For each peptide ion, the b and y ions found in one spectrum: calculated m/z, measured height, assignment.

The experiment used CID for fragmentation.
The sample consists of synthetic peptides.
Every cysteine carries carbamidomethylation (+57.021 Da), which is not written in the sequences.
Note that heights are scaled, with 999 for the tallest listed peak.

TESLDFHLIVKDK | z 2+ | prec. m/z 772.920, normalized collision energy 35
231.098 55 b(2)
262.140 55 y(2)
318.130 55 b(3)
390.235 194 y(3)
415.688 139 b(7)++
426.769 55 y(7)++
431.214 83 b(4)
472.230 83 b(8)++
489.303 278 y(4)
500.303 166 y(8)++
528.772 333 b(9)++
546.241 166 b(5)
557.816 55 y(9)++
578.306 55 b(10)++
602.387 250 y(5)
614.358 166 y(10)++
642.353 222 b(11)++
657.874 999 y(11)++
693.309 83 b(6)
699.867 250 b(12)++
715.471 333 y(6)
722.396 166 y(12)++
830.368 83 b(7)
852.530 250 y(7)
943.452 250 b(8)
999.599 472 y(8)
1056.536 361 b(9)
1114.625 222 y(9)
1155.604 444 b(10)
1227.710 83 y(10)
1283.699 55 b(11)
1314.742 139 y(11)
1398.726 55 b(12)

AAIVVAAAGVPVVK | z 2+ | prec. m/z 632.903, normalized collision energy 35
246.181 30 y(2)
355.234 30 b(4)
442.302 999 y(4)
454.302 50 b(5)
455.790 20 y(10)++
525.340 60 b(6)
541.371 140 y(5)
596.377 250 b(7)
597.384 90 y(13)++
598.392 440 y(6)
667.414 350 b(8)
669.429 190 y(7)
724.435 150 b(9)
740.466 70 y(8)
811.504 70 y(9)
823.504 839 b(10)
910.572 40 y(10)
1019.625 30 b(12)
1118.693 90 b(13)

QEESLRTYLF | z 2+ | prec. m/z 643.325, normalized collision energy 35
258.108 60 b(2)
279.170 210 y(2)
350.195 20 y(5)++
387.151 30 b(3)
422.712 20 b(7)++
442.234 30 y(3)
450.253 40 y(7)++
504.243 130 b(8)++
543.281 110 y(4)
560.785 999 b(9)++
579.295 70 y(9)++
587.267 90 b(5)
699.382 160 y(5)
743.368 60 b(6)
812.466 60 y(6)
844.416 40 b(7)
899.499 60 y(7)
1007.479 190 b(8)
1028.541 110 y(8)
1120.563 70 b(9)

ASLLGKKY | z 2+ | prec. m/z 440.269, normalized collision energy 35
159.076 80 b(2)
182.081 340 y(1)
272.160 260 b(3)
304.692 50 y(5)++
310.176 260 y(2)
349.732 110 b(7)++
361.234 869 y(6)++
385.245 170 b(4)
404.750 589 y(7)++
495.293 999 y(4)
570.361 110 b(6)
608.377 739 y(5)
698.456 440 b(7)
721.461 220 y(6)
808.493 30 y(7)